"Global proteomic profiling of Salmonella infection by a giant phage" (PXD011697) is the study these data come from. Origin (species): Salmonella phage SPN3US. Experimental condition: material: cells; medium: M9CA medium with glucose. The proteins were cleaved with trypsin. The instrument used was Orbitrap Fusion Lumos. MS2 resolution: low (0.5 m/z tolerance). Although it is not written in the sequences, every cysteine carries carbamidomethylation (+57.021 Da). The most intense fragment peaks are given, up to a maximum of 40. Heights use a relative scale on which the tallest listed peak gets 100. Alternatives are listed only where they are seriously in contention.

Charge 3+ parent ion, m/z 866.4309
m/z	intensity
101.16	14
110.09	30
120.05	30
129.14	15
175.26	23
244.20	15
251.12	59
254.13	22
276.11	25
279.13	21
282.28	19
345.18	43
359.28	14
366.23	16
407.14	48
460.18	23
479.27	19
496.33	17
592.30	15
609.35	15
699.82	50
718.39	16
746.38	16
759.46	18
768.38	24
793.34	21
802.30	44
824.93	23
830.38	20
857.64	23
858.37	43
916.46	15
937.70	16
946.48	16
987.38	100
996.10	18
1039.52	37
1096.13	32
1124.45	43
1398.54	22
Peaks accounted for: y(1) at 175.26; y(3) at 359.28; y(8) at 916.46; y(9) at 987.38; y(13) at 1398.54; y(13)++ at 699.82; y(14)++ at 768.38; y(15)++ at 824.93; y(17)++ at 946.48; y(18)++ at 996.10; y(19)++ at 1039.52; y(20)++ at 1096.13; b(2) at 279.13; b(3) at 407.14; y(14)-H2O++ at 759.46; y(17)-H2O++ at 937.70; a(2) at 251.12; imm(H) at 110.09; imm(F) at 120.05
Sequence: MFQLSVQDIHPGEQAGNKEEAIR
Estimated probability: 0.99
PTMs: none
Error: +0.2 ppm
Intensity explained: 55%